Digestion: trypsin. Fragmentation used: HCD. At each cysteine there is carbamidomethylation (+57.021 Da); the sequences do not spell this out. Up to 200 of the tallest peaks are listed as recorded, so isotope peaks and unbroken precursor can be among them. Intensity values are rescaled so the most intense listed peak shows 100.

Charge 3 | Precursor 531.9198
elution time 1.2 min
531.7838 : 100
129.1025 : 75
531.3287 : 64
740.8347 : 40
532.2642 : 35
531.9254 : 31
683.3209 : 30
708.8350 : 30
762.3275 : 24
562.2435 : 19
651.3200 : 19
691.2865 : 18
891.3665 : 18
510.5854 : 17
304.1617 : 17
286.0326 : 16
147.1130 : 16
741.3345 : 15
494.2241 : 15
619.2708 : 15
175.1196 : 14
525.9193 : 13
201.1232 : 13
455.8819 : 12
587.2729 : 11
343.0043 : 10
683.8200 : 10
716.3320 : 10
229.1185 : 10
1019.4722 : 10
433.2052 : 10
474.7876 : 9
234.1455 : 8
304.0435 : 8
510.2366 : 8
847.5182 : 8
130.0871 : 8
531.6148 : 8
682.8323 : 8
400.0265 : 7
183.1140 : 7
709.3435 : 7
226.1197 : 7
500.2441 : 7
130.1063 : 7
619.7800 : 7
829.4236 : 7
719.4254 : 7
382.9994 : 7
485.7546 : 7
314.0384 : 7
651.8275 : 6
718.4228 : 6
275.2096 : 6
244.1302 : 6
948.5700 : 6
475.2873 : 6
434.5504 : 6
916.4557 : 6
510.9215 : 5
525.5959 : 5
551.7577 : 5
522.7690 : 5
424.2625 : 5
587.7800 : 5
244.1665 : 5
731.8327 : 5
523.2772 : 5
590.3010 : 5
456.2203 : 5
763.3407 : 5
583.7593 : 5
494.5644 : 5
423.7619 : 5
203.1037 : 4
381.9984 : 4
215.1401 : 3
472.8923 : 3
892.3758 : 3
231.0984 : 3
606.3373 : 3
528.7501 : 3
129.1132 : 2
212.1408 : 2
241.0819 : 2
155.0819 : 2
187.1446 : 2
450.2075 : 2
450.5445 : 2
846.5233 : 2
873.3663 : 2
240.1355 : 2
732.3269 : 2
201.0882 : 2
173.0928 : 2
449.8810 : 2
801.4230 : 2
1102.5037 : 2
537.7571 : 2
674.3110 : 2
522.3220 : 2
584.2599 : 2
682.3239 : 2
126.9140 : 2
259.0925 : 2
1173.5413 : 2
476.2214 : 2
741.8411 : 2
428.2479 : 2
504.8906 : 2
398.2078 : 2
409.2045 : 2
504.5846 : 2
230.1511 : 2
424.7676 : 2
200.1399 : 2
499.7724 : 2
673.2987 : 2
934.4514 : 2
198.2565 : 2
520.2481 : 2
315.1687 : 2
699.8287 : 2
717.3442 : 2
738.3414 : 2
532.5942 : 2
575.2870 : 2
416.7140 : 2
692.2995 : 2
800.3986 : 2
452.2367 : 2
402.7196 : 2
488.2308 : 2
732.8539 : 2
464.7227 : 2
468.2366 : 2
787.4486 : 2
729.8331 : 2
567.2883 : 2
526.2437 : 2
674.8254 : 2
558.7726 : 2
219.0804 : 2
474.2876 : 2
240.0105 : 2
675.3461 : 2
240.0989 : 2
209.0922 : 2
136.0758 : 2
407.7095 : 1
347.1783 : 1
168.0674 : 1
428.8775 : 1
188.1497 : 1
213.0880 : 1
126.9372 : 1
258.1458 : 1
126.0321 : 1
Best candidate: IDKAM(+15.99)KEAEEEER (99%)
PTMs: oxidation on M5
Chemical formula: C64H108N18O27S
Calculated mass: 1592.7352 Da
Precursor error: +1.5 ppm
Backbone bonds with an ion: 12 of 12
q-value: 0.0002
Stretches of unproven order: none
Matched peaks:
y1	175.1196
y2	304.1617
y3	433.2052
y4	562.2435
y5	691.2865
y6	762.3275
y7	891.3665
y8	1019.4722
y8++	510.2366
y9++	583.7593
y10++	619.2708
y11++	683.3209
y11+++	455.8819
y12++	740.8347
y12+++	494.2241
b2	229.1185
b4	428.2479
b5	575.2870
b7++	416.7140
b8++	452.2367
y7-H2O	873.3663
y9-CH4SO	1102.5037
y9-CH4SO++	551.7577
y10-CH4SO	1173.5413
y10-CH4SO++	587.2729
y11-CH4SO++	651.3200
y11-H2O++	674.3110
y12-CH4SO++	708.8350
y12-H2O++	731.8327
b7-H2O++	407.7095
a2	201.1232
prec-CH4SO+++	510.5854
prec-H2O+++	525.9193
prec-NH3+++	526.2437
internal DKA	315.1687
internal KAM(+15.99)	347.1783
internal AM(+15.99)KE	476.2214
immonium R	129.1132
y11+++ iso1	456.2203
prec-CH4SO+++ iso1	510.9215
y9++ iso1	584.2599
y10-CH4SO++ iso1	587.7800
y11-CH4SO++ iso1	651.8275
y11++ iso1	683.8200
y12++ iso1	741.3345
y12++ iso2	741.8411
y7 iso1	892.3758